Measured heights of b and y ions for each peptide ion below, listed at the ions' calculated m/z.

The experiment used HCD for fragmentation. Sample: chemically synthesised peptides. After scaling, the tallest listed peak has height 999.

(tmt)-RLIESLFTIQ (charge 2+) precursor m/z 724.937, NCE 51
147.076	999	y1
260.160	82	y2
386.271	505	b1
414.761	517	b5^2+
471.303	82	b6^2+
499.355	153	b2
612.439	129	b3
741.482	611	b4
828.514	540	b5
941.598	141	b6
1088.667	35	b7

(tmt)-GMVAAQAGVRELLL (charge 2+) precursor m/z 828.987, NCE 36
132.102	156	y1
287.192	749	b1
418.232	999	b2
517.301	812	b3
585.834	375	b10^2+
588.338	656	b4
643.414	281	y5
650.356	749	b11^2+
659.375	593	b5
706.898	843	b12^2+
763.440	843	b13^2+
787.433	780	b6
858.471	375	b7
915.492	562	b8
998.599	219	y9
1014.560	406	b9
1069.636	531	y10
1140.674	656	y11
1239.742	500	y12

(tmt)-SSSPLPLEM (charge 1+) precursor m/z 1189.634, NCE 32
279.101	30	y2
317.202	80	b1
404.234	120	b2
489.238	250	y4
491.266	430	b3
588.319	60	b4
602.322	20	y5
699.375	70	y6
701.403	999	b5
786.407	20	y7
798.456	50	b6
911.540	160	b7
1040.583	250	b8

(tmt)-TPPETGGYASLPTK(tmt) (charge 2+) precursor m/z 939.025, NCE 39
331.218	539	b1
376.276	270	y1
428.271	10	b2
477.323	60	y2
574.376	999	y3
654.366	60	b4
687.460	140	y4
725.393	20	y12^2+
755.414	20	b5
773.919	220	y13^2+
845.529	100	y6
869.457	40	b7
1008.593	20	y7
1032.520	20	b8
1065.614	30	y8
1103.557	30	b9
1122.636	50	y9
1190.589	60	b10
1223.683	50	y10
1303.673	20	b11
1352.726	10	y11
1449.779	30	y12
1546.831	40	y13

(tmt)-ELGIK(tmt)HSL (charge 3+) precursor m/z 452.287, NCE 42
110.071	999	imm H
132.102	70	y1
219.134	60	y2
356.193	30	y3
359.213	230	b1
472.297	110	b2
500.334	450	b5^2+
529.318	340	b3
642.402	80	b4
713.451	10	y4

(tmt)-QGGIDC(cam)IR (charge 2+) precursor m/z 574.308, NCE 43
175.119	889	y1
288.203	120	y2
358.229	330	b1
415.250	120	b2
448.234	999	y3
472.272	430	b3
563.261	50	y4
585.356	230	b4
676.345	10	y5
700.383	579	b5
733.366	30	y6
790.388	180	y7
860.413	120	b6

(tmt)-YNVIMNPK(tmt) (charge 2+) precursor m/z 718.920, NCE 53
376.276	220	y1
393.234	539	b1
473.328	330	y2
507.276	999	b2
587.371	20	y3
606.345	300	b3
718.412	10	y4
719.429	80	b4

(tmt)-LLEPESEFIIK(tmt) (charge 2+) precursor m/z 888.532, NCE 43
343.254	999	b1
376.276	500	y1
456.338	460	b2
489.360	270	y2
585.381	450	b3
602.444	90	y3
682.434	10	b4
749.512	60	y4
811.476	40	b5
878.555	20	y5
898.508	30	b6
965.587	30	y6
1027.551	80	b7
1174.619	50	b8
1191.682	50	y8
1287.703	20	b9

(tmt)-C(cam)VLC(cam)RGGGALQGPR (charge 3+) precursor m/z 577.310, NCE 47
175.119	380	y1
272.172	160	y2
329.193	250	y3
390.201	999	b1
457.252	130	y4
459.746	50	b5^2+
484.773	20	y10^2+
489.269	629	b2
516.768	10	b7^2+
545.278	140	b8^2+
564.788	20	y11^2+
570.336	70	y5
580.797	230	b9^2+
602.353	280	b3
621.330	20	y12^2+
637.339	50	b10^2+
641.373	30	y6
670.864	20	y13^2+
698.394	50	y7
701.368	30	b11^2+
755.416	80	y8
762.384	60	b4
778.405	10	b13^2+
812.437	260	y9
1089.549	40	b8
1160.587	20	b9
1273.671	10	b10